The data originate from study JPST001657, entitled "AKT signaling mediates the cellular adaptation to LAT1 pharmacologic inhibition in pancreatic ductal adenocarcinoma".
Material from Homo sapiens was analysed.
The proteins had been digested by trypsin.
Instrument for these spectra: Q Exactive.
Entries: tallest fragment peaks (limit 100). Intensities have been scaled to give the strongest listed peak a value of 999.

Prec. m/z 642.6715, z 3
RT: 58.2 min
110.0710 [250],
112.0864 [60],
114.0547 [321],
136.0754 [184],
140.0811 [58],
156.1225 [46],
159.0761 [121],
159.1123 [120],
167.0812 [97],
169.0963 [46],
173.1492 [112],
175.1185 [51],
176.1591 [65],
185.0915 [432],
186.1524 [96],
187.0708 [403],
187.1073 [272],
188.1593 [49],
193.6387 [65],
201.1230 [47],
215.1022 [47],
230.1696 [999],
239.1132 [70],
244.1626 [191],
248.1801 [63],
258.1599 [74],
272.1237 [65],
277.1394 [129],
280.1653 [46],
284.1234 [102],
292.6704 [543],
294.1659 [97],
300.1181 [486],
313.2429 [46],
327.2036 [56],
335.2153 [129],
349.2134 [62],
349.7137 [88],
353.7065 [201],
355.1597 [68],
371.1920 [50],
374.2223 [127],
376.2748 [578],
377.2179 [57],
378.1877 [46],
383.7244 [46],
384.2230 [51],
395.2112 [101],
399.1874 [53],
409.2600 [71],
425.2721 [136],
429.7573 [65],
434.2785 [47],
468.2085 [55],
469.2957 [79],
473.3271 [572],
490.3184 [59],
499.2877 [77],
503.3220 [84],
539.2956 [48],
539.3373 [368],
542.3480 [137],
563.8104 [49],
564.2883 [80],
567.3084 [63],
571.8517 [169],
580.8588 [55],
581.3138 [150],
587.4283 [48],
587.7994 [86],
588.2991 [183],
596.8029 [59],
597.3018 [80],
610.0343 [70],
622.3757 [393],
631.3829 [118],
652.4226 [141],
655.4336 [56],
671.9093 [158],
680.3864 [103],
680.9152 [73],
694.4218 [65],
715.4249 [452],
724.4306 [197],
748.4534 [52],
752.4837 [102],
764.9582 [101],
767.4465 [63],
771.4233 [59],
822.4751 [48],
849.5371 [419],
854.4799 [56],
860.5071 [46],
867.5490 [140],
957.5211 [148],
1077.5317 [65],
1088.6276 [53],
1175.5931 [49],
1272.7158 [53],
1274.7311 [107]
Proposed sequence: (+42.01)-AADVSVTHRPPLS(+79.97)PK(+229.16) [99%]
Modifications: acetylation on the N-terminus, phosphorylation on S13 and a TMT 6/10/11-plex tag on K15 | Theoretical neutral mass: 1924.9975 Da | Cleavages seen: 6 of 14 | From protein: Ribonucleoprotein PTB-binding 1 (RAVER1, Q8IY67) | Taxon: Homo sapiens | Order not fixed by the main ion series: S5-S13
Peak annotations: 230.17 is cleaved tag | 376.27 is y1 | 473.33 is y2 | 300.12 is b3 | 715.42 is y11-H3PO4^2 | 185.09 is b2 | 849.54 is y6-H3PO4 | 622.38 is y9-H3PO4^2 | 114.05 is b1 | 110.07 is Imm-H | 571.85 is y8-H3PO4^2 | 671.91 is y10-H3PO4^2 | 581.31 is y13^3 | 542.35 is y3-H3PO4 | 425.27 is y6-H3PO4^2 | 752.48 is y5-H3PO4 | 395.21 is internal-THR | 764.96 is y12-H3PO4^2 | 167.08 is b2-H2O | 503.32 is y7-H3PO4^2 | 272.12 is a3 | 112.09 is Imm-R-NH3 | 655.43 is y4-H3PO4 | 468.21 is b5-H2O | 399.19 is b4 | 371.19 is a4 | 822.48 is y13-H3PO4^2